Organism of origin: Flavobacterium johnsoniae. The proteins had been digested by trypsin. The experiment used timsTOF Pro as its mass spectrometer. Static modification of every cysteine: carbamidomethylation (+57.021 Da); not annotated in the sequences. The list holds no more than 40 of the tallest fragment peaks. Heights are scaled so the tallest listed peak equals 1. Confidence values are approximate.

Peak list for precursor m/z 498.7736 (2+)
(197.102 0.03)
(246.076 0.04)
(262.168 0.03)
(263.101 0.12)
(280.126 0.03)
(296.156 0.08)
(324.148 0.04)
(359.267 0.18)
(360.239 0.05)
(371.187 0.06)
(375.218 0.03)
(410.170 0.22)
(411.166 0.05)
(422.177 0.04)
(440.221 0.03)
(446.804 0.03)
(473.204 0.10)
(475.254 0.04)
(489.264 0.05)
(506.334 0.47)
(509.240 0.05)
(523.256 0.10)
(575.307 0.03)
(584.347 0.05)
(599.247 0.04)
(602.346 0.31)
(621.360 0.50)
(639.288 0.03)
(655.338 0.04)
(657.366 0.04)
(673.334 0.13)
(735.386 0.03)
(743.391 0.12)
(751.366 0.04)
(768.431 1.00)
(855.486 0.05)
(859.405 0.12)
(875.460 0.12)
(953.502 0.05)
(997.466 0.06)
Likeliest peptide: EVFDFIVK (very strong)
PTMs: none
Theoretical neutral mass: 995.5328 Da
Intensity explained: 61%
Cleavages seen: 5 of 7
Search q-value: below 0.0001
Observed mass: 995.533 Da
Order not fixed by the main ion series: E1-V2, V7-K8
Fragment ions: y3 (359.267) | y4 (506.334) | y5 (621.360) | y6 (768.431) | b6 (751.366) | b4-H2O (473.204) | int. FD (263.101) | int. FDF (410.170) | int. DFIV (475.254) | int. VFDF (509.240) | int. FDFI (523.256)